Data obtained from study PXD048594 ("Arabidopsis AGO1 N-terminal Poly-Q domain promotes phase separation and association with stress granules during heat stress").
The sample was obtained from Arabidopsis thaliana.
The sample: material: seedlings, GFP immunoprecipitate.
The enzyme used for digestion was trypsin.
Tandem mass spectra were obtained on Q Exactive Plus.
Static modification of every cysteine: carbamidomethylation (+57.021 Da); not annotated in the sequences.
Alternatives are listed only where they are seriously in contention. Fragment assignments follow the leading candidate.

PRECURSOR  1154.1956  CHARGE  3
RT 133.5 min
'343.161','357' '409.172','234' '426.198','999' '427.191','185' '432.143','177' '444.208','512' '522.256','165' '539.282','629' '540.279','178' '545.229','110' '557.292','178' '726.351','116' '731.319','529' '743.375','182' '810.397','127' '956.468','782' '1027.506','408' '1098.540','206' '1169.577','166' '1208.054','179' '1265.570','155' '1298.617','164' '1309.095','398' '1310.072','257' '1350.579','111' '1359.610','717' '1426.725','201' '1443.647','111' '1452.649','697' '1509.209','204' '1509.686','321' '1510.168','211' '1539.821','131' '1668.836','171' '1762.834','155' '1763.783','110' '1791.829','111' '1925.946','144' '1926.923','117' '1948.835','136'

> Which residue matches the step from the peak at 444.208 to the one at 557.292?
The spacing comes out at 113.084. That corresponds to leucine or isoleucine (L/I), residue mass 113.084.

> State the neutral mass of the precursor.
Computed: 3459.565 Da. Method: (m/z − 1.00728) × 3.

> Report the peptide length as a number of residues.
Residues: 31.

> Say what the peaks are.
731.32 y6; 956.47 y8; 1027.51 y9; 1098.54 y10; 1169.58 y11; 1298.62 y12; 1426.73 y13; 1539.82 y14; 1668.84 y15; 1925.95 y18; 1208.05 y22²⁺; 1265.57 y23²⁺; 1309.10 y24²⁺; 1359.61 y25²⁺; 1452.65 y26²⁺; 1509.21 y27²⁺; 343.16 b3; 444.21 b4; 557.29 b5; 743.38 b6; 1350.58 y25-H2O²⁺; 1443.65 y26-H2O²⁺; 426.20 b4-H2O; 427.19 b4-NH3; 539.28 b5-H2O; 726.35 b6-NH3

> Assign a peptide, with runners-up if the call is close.
DNLTLWTSDMQDDAADEIKEAAAPKPTEEQQ - 99%

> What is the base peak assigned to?
That peak, m/z 426.198, is b4-H2O: the first 4 residues (DNLT), charge 1+ after loss of water.

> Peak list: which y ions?
y6, y8, y9, y10, y11, y12, y13, y14, y15, y18, y22, y23, y24, y25, y26 and y27.